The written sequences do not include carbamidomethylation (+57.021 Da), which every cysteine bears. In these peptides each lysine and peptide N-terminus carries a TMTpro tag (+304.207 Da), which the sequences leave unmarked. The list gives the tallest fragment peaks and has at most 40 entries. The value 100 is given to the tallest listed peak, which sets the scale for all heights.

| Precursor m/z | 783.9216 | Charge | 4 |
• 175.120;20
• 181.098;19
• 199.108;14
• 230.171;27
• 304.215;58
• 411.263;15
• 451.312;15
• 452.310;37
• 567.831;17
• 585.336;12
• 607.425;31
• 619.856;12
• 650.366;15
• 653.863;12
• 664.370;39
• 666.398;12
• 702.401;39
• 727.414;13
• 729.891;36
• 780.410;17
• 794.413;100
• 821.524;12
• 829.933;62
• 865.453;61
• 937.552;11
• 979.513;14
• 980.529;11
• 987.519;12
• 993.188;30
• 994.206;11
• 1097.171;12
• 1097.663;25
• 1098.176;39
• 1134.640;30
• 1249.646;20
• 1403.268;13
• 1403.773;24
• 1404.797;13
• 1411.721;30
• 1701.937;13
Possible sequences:
#1 EGPRPLSQSAMEAAPTAPTDVDKR (highly likely, 90%)
Molecular formula: C121[13C]14H224N34[15N]4O44S; Precursor error: +1.4 ppm; Intensity explained: 64%; Bond coverage: 11 of 23; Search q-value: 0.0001; From protein: Paralemmin-3 (Palm3, A2TJV2); Position in protein: 133-156; Precursor neutral mass: 3131.657 Da; Order not fixed by the main ion series: E1-Q8, S9-A10, T16-A17, P18-D20, V21-D22
Peak labels:
175.120	y1
607.425	y2
304.215	y2++
821.524	y4
411.263	y4++
1134.640	y7
567.831	y7++
653.863	y9++
1403.773	y10
702.401	y10++
585.336	b8++
664.370	b10++
729.891	b11++
794.413	b12++
829.933	b13++
865.453	b14++
727.414	b4-NH3
937.552	b6-NH3
619.856	b9-H2O++
181.098	internal PT-H2O
199.108	internal PT

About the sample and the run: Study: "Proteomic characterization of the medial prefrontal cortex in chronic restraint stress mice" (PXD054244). Species: Mus musculus. Experimental condition: material: medial prefrontal cortex. Proteolysis was carried out with trypsin. Measured on Orbitrap Fusion Lumos.